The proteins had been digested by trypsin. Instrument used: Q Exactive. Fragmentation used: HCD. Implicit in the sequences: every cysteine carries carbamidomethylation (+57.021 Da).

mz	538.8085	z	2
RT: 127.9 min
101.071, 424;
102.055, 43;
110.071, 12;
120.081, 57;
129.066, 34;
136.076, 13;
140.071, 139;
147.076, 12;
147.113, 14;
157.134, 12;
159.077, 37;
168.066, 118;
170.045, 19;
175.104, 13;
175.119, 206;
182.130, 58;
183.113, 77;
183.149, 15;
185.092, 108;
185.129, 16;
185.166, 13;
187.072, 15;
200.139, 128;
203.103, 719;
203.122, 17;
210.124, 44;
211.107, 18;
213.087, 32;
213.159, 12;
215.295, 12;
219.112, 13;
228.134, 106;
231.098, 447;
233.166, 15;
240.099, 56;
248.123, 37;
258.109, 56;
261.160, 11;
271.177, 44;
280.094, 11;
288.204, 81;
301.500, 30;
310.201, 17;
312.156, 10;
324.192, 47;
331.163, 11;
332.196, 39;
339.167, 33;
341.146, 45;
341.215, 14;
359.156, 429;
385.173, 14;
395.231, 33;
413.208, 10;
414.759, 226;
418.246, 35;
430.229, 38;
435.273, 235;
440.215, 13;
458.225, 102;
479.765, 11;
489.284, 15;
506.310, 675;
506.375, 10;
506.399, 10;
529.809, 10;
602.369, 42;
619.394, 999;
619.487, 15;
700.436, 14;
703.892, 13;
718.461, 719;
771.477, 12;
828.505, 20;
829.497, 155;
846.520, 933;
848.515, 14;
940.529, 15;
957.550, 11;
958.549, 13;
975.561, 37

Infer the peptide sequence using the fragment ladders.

Taking the precursor at m/z 538.8085 with its charge of 2+, we get a neutral mass of 1075.602 Da.

Series: y; read from: C-terminus; start: water plus a proton (19.018):
y1 175.119: +156.101 = R
y2 288.204: +113.085 = L/I
y3 435.273: +147.069 = F
y4 506.310: +71.037 = A
y5 619.394: +113.084 = L/I
y6 718.461: +99.067 = V
y7 846.520: +128.059 = Q
y8 975.561: +129.041 = E
Taking the last y ion from MH+ leaves 101.05 = T

The b series goes from the N-terminus, and its starting value is a proton (1.007):
b2 231.098: +230.091 = a gap (could be E + T, or M + V, in either order)
b3 359.156: +128.058 = Q
b4 458.225: +99.069 = V

The matching peptide is TEQVIAFLR; 1075.603 Da is its calculated mass. Caveat: nothing in these steps tells L from I.

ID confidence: 99%
Peak assignments: y1 at 175.119; y2 at 288.204; y3 at 435.273; y4 at 506.310; y5 at 619.394; y5^2+ at 310.201; y6 at 718.461; y7 at 846.520; y8 at 975.561; b2 at 231.098; b3 at 359.156; b4 at 458.225; y2-NH3 at 271.177; y3-NH3 at 418.246; y4-NH3 at 489.284; y5-NH3 at 602.369; y7-NH3 at 829.497; y8-H2O at 957.550; b2-H2O at 213.087; b3-H2O at 341.146; b4-H2O at 440.215; a2 at 203.103; a3 at 331.163; a4 at 430.229; precursor-H2O^2+ at 529.809; IA-CO internal at 157.134; IA internal at 185.129; VI-CO internal at 185.166; QV-CO internal at 200.139; VI internal at 213.159; AF internal at 219.112; QV internal at 228.134; FL-CO internal at 233.166; EQ-H2O internal at 240.099; EQ internal at 258.109; FL internal at 261.160; IAF internal at 332.196; imm Q at 101.071; imm E at 102.055; imm F at 120.081; y8-H2O 13C at 958.549